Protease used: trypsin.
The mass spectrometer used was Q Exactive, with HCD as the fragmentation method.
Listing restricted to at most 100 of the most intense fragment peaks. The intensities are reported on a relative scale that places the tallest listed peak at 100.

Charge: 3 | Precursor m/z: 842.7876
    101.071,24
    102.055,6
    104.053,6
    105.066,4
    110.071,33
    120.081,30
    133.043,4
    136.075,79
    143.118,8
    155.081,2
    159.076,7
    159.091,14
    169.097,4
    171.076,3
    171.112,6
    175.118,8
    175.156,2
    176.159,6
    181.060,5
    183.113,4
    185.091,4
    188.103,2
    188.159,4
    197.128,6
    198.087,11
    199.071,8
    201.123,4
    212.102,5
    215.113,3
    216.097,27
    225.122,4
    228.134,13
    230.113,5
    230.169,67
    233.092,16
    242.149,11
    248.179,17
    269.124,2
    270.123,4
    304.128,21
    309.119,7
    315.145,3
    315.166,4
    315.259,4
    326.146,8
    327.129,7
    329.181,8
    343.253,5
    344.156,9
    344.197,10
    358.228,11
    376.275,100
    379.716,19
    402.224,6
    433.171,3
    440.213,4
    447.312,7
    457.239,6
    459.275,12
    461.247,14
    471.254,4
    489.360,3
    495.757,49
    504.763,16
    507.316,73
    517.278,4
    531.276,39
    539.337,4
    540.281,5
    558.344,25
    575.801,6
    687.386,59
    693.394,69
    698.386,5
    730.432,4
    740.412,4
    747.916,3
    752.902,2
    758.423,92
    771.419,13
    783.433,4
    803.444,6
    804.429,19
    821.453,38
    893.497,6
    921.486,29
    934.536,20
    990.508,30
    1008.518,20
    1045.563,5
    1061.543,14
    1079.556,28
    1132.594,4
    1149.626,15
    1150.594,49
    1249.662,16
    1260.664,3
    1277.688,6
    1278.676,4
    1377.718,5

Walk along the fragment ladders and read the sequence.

From precursor m/z 842.7876 and charge 3+, the neutral mass comes to 2525.341 Da.

y ladder as read from the C-terminus, with water plus a proton (19.018) as the base:
y1 376.275: +357.257 = K(+229.16)
y2 507.316: +131.041 = M
y3 693.394: +186.078 = W
y4 821.453: +128.059 = Q
y5 934.536: +113.083 = L/I
y7 1149.626: +215.090 = possibly N + T, or Q + S (order not shown)
y8 1277.688: +128.062 = Q
From the last y ion up to MH+: 1248.66 = an open gap

b series, reading in from the N-terminus, initial value a proton (1.007):
b1 358.228: +357.221 = Q with the terminal +229.16
b2 459.275: +101.047 = T
b3 558.344: +99.069 = V
b4 687.386: +129.042 = E
b5 758.423: +71.037 = A
b6 921.486: +163.063 = Y
b7 1008.518: +87.032 = S
b8 1079.556: +71.038 = A
b9 1150.594: +71.038 = A
b10 1249.662: +99.068 = V
b11 1377.718: +128.056 = Q

From these steps alone: (+229.16)-QTVEAYSAAVQ{215.090}LQWMK(+229.16). I and L are not distinguished.

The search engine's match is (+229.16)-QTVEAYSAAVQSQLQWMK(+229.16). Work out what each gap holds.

215.090 = SQ (calculated 215.091)
The whole peptide comes to 2525.335 Da, against 2525.341 measured.

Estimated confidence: firm
Annotated peaks: 376.275 y1, 758.423 b5, 136.075 imm Y, 507.316 y2, 693.394 y3, 230.169 whole tag, 687.386 b4, 1150.594 b9, 821.453 y4, 990.508 b7-H2O, 921.486 b6, 1079.556 b8, 216.097 int QS, 558.344 b3, 101.071 imm Q, 934.536 y5, 1008.518 b7, 804.429 y4-NH3, 1249.662 b10, 1149.626 y7, 159.091 imm W, 1061.543 b8-H2O, 228.134 int VQ, 459.275 b2, 358.228 b1, 242.149 int QL, 198.087 int QS-H2O, 344.156 int QSQ, 143.118 int AV-CO, 329.181 int SQL, 326.146 int QSQ-H2O, 159.076 int SA, 1277.688 y8, 171.112 int AV, 893.497 a6, 102.055 imm E, 803.444 y4-H2O, 104.053 imm M, 457.239 int QSQL, 230.113 int SAA, 212.102 int SAA-H2O, 1377.718 b11, 1045.563 y6-NH3, 740.412 b5-H2O, 183.113 int TV-H2O, 315.166 int VQS, 730.432 a5, 201.123 int TV, 315.145 int QW, 1260.664 y8-NH3, 188.103 int QS-CO